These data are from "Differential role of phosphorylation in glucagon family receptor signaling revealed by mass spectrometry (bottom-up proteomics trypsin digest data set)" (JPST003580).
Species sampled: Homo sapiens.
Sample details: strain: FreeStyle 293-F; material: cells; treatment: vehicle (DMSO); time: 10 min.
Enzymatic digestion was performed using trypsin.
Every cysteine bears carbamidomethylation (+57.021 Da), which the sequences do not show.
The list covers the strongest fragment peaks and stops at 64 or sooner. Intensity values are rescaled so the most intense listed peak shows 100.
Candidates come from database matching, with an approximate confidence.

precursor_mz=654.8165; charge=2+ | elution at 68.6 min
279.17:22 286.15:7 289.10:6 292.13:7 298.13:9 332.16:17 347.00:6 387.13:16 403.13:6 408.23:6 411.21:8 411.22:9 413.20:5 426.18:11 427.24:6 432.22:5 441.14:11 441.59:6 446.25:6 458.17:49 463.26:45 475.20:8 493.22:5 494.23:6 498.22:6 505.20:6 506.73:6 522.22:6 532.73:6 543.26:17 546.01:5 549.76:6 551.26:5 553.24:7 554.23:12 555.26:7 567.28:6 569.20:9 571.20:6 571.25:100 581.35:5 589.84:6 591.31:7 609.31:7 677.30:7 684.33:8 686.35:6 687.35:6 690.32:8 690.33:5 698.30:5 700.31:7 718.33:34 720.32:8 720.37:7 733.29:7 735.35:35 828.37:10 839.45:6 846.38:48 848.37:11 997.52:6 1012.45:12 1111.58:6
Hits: {"CPEAIFQPSFL": "low", "CPEALFQPSFL": "low"}
The sequence fits with Ile and with Leu.
Neutral mass: 1307.618 Da
Peak annotations (first sequence):
* 279.17 = y2
* 463.26 = y4
* 591.31 = y5
* 387.13 = b3
* 458.17 = b4
* 571.25 = b5
* 718.33 = b6
* 846.38 = b7
* 720.37 = y6-H2O
* 553.24 = b5-H2O
* 700.31 = b6-H2O
* 828.37 = b7-H2O
* 1012.45 = b9-H2O
* 332.16 = internal PSF
* 411.22 = internal PEAI
* 686.35 = internal PEAIFQ